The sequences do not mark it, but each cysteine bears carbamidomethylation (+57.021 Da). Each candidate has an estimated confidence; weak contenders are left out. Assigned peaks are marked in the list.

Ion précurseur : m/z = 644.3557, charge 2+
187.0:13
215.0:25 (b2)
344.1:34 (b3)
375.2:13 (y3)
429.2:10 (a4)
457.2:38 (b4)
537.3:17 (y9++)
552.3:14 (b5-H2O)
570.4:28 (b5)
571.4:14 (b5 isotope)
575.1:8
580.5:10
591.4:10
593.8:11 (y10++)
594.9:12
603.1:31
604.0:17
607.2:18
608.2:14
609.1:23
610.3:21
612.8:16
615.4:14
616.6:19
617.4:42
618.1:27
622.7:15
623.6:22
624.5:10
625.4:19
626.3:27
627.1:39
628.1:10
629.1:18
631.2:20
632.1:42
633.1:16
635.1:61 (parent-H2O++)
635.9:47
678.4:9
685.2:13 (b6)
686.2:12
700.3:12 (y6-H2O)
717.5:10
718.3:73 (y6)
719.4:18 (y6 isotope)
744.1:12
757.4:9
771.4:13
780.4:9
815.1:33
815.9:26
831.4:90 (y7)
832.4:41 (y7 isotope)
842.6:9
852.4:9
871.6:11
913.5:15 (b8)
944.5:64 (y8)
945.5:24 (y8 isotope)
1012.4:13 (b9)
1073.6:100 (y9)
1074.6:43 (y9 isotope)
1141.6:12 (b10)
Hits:
- TLEILDDLVEK [99%]
Modifications: none
Formula: C57H98N12O21
Mass error: -0.1 ppm
Explained intensity: 51%
Backbone bonds with an ion: 9 of 10
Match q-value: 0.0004
Order not fixed by the main ion series: D7-L8

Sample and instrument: The peptides come from proteins digested with trypsin. These are CID spectra. Fragment masses are of low resolution, good to about 0.5 m/z.